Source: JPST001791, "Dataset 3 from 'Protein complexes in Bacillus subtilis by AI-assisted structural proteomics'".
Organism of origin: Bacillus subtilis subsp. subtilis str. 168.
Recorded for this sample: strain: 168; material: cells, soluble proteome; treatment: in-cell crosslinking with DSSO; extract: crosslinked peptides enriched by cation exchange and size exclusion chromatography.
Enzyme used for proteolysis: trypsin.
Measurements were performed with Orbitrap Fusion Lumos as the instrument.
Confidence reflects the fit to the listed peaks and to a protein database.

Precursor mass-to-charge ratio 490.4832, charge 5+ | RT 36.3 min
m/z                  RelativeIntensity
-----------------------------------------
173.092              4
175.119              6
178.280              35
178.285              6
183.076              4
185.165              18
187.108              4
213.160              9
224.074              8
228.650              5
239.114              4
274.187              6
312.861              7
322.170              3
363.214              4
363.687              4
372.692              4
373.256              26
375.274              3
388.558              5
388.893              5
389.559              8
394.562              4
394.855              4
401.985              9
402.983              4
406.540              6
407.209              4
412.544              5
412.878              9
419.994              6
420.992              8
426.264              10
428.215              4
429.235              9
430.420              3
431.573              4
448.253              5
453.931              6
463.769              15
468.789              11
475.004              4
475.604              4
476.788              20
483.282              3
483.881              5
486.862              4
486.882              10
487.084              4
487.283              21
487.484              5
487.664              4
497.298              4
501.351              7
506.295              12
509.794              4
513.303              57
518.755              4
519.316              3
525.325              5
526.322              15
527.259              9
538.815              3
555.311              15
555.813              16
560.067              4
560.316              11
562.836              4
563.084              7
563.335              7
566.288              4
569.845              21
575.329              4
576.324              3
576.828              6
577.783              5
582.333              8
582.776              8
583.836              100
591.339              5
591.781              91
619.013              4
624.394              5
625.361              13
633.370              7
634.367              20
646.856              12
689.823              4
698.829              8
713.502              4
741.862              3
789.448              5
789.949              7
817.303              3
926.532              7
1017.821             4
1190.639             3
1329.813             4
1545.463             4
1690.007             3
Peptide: not identified
Precursor neutral mass: 2447.380 Da